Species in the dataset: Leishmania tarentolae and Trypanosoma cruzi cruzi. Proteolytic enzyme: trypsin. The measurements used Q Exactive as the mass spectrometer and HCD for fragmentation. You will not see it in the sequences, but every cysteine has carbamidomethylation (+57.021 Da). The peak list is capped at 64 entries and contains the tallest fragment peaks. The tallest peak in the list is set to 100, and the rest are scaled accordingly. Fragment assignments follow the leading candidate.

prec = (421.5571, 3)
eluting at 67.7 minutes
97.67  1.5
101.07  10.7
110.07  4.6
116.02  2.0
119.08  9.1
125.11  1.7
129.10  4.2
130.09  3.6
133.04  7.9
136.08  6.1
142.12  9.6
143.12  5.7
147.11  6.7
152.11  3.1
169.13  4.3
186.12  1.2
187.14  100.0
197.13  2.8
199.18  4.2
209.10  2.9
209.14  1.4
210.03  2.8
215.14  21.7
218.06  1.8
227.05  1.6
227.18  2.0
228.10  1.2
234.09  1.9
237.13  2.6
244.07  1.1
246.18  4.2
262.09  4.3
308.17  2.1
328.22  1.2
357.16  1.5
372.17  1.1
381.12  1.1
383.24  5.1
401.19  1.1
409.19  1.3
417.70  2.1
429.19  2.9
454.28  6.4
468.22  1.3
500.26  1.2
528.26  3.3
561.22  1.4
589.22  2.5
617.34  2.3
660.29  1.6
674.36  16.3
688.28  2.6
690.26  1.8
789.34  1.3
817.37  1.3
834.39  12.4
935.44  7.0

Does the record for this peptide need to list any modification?
No modifications to list.

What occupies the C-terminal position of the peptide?
Lysine (K)

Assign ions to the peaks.
- immonium H, 110.07
- y1-H2O, 129.10
- y1-NH3, 130.09
- immonium C(cam), 133.04
- immonium Y, 136.08
- y1, 147.11
- a2, 187.14
- b2-H2O, 197.13
- int(LL-CO), 199.18
- int(AH), 209.10
- int(HV-CO), 209.14
- b2, 215.14
- int(CG), 218.06
- int(LL), 227.18
- int(TC-CO), 234.09
- int(HV), 237.13
- int(TC-H2O), 244.07
- y2, 246.18
- int(TC), 262.09
- int(AHV), 308.17
- b3, 328.22
- int(YAH), 372.17
- int(CGY), 381.12
- y3, 383.24
- y7-NH3 2+, 409.19
- y7 2+, 417.70
- int(GYAH), 429.19
- y4, 454.28
- y8 2+, 468.22
- y5, 617.34
- y6, 674.36
- y7-NH3, 817.37
- y7, 834.39
- y8, 935.44

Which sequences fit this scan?
TLLTCGYAHVK (confidence 99%)

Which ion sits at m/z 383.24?
m/z 383.24 = y3; the last 3 residues (HVK), charge 1+.

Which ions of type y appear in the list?
y1, y2, y3, y4, y5, y6, y7 and y8.

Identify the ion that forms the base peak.
That's a2 at m/z 187.14, in other words the first 2 residues (TL), charge 1+, minus CO.